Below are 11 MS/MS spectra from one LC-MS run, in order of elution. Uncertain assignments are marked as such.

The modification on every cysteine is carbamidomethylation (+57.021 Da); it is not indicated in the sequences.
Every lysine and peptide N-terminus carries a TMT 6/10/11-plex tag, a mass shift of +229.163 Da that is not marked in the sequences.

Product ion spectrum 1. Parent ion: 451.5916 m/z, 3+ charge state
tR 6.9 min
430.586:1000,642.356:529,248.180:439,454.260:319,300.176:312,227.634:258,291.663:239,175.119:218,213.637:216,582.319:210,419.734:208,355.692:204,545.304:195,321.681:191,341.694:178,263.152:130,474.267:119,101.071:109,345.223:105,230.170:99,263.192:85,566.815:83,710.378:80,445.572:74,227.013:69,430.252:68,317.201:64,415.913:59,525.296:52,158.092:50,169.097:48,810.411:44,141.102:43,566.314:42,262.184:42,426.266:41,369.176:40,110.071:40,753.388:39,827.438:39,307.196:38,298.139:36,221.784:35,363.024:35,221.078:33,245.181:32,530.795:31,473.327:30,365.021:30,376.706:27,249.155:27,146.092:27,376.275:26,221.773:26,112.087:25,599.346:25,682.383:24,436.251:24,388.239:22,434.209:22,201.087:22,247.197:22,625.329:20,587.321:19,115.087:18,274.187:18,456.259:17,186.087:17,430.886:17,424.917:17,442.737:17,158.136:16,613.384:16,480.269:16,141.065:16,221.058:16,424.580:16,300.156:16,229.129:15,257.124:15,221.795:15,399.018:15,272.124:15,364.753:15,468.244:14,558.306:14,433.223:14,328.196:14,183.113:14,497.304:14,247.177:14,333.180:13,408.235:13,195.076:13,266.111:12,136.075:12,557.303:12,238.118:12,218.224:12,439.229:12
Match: no reliable match
Precursor neutral mass: 1351.753 Da
Some peaks fit a peptide that may have been co-isolated: SHAGQPAEAVR (3+, m/z 451.25): 175.119 -> y1; 274.187 -> y2; 345.223 -> y3; 454.260 -> b2; 474.267 -> y4; 525.296 -> b3; 545.304 -> y5; 582.319 -> b4; 642.356 -> y6; 710.378 -> b5; 827.438 -> y8

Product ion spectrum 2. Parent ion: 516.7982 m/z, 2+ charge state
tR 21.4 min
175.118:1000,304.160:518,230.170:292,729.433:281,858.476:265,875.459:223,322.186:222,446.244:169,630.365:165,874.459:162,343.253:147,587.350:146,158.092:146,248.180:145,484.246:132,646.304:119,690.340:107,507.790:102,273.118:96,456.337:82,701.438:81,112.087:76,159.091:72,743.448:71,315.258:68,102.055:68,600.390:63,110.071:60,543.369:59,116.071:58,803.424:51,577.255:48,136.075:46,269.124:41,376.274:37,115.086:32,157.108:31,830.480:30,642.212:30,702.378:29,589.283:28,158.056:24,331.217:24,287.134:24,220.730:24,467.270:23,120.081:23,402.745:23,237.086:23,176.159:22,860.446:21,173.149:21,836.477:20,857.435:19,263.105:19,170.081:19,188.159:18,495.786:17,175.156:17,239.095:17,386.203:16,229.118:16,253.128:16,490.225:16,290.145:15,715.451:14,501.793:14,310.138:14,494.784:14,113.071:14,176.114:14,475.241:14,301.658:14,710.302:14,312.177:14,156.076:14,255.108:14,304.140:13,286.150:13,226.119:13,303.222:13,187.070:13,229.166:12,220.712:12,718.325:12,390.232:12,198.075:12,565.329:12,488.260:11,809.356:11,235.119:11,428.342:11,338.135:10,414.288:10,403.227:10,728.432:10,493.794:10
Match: LLSGEER (prob. 70%)
Precursor neutral mass: 1031.582 Da
Identified fragments: 175.118 -> y1; 304.160 -> y2; 230.170 -> tag ion; 729.433 -> b5; 858.476 -> b6; 343.253 -> b1; 158.092 -> y1-NH3; 690.340 -> y6; 507.790 -> precursor-H2O^2; 456.337 -> b2; 701.438 -> a5; 112.087 -> R-NH3 immonium; 315.258 -> a1; 102.055 -> E immonium; 600.390 -> b4; 543.369 -> b3; 577.255 -> y5; 157.108 -> y1-H2O; 830.480 -> a6; 287.134 -> y2-NH3; 490.225 -> y4; 286.150 -> y2-H2O; 187.070 -> internal-GE; 428.342 -> a2

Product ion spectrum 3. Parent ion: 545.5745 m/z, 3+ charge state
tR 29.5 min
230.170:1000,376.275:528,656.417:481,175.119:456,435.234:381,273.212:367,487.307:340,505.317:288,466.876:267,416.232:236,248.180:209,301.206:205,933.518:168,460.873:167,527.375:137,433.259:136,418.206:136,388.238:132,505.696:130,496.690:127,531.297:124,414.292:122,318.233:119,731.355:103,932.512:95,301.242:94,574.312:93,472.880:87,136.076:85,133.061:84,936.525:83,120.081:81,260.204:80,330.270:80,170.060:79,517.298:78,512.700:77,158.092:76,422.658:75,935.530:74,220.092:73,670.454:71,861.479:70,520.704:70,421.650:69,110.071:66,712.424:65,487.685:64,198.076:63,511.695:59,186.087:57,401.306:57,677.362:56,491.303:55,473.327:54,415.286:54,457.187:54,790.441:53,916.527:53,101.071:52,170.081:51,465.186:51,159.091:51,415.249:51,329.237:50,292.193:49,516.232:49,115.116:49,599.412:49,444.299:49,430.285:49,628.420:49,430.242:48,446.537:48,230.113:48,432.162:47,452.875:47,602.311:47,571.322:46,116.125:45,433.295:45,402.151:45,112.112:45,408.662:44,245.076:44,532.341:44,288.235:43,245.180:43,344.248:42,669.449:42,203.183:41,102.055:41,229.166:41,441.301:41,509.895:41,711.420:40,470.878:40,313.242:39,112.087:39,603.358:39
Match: none found
Precursor neutral mass: 1633.702 Da

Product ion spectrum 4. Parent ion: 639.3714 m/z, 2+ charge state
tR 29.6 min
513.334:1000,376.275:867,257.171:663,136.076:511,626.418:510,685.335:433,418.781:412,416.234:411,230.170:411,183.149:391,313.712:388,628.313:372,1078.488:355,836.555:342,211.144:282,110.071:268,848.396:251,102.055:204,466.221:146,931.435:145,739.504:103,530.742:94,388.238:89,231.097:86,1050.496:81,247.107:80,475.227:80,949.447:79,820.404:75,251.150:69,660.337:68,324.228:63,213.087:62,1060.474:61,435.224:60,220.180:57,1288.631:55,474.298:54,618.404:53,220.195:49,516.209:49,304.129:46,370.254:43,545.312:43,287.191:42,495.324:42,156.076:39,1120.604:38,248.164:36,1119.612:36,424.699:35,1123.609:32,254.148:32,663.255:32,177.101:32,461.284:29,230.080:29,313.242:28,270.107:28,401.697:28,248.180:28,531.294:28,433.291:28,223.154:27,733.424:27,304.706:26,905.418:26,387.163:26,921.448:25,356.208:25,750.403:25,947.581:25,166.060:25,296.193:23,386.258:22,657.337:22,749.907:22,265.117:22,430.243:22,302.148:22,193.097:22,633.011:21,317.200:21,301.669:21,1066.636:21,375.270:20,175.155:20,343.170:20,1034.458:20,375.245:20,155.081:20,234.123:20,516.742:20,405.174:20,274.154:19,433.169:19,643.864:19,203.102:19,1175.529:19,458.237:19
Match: none found
Precursor neutral mass: 1276.728 Da

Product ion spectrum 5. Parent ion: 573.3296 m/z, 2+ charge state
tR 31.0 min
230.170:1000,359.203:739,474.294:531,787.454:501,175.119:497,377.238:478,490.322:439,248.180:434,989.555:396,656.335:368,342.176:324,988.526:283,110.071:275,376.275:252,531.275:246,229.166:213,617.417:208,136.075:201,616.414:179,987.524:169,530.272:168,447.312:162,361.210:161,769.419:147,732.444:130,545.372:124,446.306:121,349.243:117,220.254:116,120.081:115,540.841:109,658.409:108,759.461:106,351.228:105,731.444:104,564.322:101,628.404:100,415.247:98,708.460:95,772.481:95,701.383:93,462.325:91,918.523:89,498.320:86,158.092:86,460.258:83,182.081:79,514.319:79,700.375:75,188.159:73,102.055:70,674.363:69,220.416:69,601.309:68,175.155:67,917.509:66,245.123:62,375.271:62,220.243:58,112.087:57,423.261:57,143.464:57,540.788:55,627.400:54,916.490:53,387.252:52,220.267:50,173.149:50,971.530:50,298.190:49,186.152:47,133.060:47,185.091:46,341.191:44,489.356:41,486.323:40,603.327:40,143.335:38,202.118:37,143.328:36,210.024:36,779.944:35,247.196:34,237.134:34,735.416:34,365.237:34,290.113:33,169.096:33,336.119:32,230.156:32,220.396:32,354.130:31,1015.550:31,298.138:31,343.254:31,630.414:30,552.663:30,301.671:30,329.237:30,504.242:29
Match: FLPAEPSR (prob. 65%)
Precursor neutral mass: 1144.645 Da
Identified fragments: 230.170 -> tag ion; 359.203 -> y3; 787.454 -> b5; 175.119 -> y1; 377.238 -> b1; 490.322 -> b2; 656.335 -> y6; 342.176 -> y3-NH3; 769.419 -> y7; 349.243 -> a1; 120.081 -> F immonium; 658.409 -> b4; 759.461 -> a5; 564.322 -> precursor-H2O^2; 462.325 -> a2; 158.092 -> y1-NH3; 102.055 -> E immonium; 245.123 -> y2-NH3; 112.087 -> R-NH3 immonium; 971.530 -> b7; 341.191 -> y3-H2O; 298.138 -> internal-PAE; 630.414 -> a4

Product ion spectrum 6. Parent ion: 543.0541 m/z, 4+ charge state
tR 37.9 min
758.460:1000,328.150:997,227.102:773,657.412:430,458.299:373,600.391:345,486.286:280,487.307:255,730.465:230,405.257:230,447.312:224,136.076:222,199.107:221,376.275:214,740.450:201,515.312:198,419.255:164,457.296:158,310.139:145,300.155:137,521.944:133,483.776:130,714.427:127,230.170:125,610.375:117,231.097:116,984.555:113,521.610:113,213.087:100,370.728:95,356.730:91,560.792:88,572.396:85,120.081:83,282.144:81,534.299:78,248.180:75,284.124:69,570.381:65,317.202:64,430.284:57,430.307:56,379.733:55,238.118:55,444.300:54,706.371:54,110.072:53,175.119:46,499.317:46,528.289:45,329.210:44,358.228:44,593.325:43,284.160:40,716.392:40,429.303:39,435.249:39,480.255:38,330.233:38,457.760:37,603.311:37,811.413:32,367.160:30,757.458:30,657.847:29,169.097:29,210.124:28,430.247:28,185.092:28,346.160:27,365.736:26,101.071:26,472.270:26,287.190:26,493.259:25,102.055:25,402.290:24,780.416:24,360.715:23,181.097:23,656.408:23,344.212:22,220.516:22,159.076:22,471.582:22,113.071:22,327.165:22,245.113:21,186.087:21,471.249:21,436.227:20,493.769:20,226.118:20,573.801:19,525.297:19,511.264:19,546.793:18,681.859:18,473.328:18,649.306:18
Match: unassigned
Precursor neutral mass: 2168.187 Da

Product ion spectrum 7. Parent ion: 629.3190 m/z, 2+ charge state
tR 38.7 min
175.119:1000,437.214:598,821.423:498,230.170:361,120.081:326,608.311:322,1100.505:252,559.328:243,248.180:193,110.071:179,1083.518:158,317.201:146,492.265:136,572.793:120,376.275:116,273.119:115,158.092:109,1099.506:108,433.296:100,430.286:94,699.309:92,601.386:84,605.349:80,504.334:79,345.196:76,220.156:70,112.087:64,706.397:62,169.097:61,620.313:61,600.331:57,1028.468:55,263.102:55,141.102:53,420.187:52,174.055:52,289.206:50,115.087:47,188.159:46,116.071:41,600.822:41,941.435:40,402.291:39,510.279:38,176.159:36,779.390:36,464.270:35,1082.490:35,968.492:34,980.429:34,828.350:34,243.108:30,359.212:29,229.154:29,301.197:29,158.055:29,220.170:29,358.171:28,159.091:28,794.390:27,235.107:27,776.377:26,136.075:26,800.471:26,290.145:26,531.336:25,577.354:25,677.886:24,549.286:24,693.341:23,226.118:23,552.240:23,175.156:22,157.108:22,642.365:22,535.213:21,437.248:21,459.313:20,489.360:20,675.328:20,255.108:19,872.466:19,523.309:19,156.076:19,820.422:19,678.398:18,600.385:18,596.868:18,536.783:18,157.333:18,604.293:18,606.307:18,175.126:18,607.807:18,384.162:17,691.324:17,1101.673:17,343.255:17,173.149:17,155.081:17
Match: none found
Precursor neutral mass: 1256.623 Da

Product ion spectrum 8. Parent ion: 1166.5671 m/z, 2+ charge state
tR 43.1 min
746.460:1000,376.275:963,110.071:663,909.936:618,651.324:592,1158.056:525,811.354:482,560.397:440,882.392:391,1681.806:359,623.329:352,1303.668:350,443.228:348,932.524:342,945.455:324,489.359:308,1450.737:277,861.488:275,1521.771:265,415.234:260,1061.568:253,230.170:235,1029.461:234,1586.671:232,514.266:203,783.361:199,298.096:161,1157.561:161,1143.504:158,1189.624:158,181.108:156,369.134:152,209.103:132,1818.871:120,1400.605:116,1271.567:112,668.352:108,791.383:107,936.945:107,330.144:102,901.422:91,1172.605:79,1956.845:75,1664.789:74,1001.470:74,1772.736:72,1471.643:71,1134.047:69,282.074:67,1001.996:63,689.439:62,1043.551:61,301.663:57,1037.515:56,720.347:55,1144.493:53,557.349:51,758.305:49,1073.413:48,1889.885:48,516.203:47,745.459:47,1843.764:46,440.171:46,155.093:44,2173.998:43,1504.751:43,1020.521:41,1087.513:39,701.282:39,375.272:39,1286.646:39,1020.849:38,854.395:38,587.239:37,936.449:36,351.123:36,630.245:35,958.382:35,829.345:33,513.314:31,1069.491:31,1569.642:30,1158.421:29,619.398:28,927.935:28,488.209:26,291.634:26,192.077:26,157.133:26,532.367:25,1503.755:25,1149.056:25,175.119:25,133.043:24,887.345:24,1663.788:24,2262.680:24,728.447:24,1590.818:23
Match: none found
Precursor neutral mass: 2331.120 Da

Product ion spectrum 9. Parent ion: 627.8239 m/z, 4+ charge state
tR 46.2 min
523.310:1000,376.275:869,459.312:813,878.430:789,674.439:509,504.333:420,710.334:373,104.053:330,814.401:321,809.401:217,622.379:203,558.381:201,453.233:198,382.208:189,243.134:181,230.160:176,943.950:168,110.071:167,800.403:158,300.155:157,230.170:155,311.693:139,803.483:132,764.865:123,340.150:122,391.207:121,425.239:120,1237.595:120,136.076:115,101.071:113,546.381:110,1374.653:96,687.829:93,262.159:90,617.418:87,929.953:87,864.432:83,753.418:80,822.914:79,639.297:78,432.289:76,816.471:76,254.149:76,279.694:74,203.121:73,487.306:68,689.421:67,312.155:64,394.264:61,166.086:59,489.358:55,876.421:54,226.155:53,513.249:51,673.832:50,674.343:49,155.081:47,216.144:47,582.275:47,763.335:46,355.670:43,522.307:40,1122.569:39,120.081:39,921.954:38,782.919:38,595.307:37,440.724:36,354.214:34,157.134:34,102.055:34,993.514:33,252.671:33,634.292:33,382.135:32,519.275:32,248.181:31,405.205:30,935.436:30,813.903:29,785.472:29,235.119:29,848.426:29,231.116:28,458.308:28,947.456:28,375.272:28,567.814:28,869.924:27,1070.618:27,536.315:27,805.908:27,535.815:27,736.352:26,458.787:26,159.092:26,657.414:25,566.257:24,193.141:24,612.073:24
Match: no reliable match
Precursor neutral mass: 2507.266 Da

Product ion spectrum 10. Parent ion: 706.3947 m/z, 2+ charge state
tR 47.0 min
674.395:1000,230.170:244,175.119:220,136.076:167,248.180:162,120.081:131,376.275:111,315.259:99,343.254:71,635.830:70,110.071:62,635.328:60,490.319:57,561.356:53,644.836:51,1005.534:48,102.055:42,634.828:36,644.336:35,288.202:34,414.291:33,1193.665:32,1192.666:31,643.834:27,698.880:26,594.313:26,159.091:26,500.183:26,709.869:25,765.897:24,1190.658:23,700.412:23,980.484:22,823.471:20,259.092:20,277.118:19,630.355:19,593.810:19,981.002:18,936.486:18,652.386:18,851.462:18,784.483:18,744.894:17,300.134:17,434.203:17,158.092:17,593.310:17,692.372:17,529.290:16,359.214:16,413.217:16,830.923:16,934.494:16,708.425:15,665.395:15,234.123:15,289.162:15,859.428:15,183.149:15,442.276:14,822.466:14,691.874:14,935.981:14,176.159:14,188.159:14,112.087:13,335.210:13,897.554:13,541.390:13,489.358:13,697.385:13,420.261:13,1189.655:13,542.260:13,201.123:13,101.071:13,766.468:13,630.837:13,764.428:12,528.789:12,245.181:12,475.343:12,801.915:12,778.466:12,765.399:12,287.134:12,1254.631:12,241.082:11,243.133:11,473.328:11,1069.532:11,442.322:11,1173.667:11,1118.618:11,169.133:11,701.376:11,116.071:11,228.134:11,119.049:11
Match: IAM[+15.9949]SLSLFER (prob. 70%)
Precursor neutral mass: 1410.775 Da
Identified fragments: 674.395 -> precursor-CH4SO^2; 230.170 -> tag ion; 175.119 -> y1; 120.081 -> F immonium; 315.259 -> a1; 343.254 -> b1; 1005.534 -> y9-CH4SO; 102.055 -> E immonium; 414.291 -> b2; 980.484 -> y8-H2O; 851.462 -> y7; 434.203 -> y3-NH3; 158.092 -> y1-NH3; 934.494 -> y8-CH4SO; 112.087 -> R-NH3 immonium; 897.554 -> b7-CH4SO; 697.385 -> precursor-H2O^2; 764.428 -> y6; 287.134 -> y2-NH3; 1069.532 -> y9; 1173.667 -> b9-CH4SO

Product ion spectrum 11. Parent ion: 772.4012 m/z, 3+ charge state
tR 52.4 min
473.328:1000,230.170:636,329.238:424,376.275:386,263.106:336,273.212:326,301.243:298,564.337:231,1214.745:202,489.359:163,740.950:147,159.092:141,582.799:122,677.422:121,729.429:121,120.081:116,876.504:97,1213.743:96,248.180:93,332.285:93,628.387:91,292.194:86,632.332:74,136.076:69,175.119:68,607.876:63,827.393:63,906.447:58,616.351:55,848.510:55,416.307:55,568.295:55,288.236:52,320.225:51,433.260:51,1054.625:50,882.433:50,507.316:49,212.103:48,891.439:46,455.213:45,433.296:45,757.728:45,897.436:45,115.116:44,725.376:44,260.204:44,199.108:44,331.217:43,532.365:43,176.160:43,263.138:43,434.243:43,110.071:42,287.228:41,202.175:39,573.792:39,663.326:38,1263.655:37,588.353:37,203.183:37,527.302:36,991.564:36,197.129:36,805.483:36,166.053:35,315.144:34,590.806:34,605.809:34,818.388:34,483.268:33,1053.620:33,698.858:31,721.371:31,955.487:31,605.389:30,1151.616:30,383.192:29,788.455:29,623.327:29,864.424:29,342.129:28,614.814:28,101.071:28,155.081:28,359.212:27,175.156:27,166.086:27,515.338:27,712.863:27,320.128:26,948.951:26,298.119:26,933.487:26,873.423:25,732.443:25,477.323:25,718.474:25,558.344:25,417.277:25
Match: none found
Precursor neutral mass: 2314.182 Da

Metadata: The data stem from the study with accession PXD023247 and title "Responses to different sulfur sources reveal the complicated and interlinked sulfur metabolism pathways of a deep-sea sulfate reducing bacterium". Species sampled: Oceanidesulfovibrio marinus. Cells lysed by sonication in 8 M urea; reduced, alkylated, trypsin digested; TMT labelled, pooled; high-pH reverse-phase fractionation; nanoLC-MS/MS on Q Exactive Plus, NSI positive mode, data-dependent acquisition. Experimental condition: run type: fraction series; strain: CS1; material: cells. The peptides result from digestion with trypsin. MS instrument: Q Exactive Plus | fragmentation: HCD.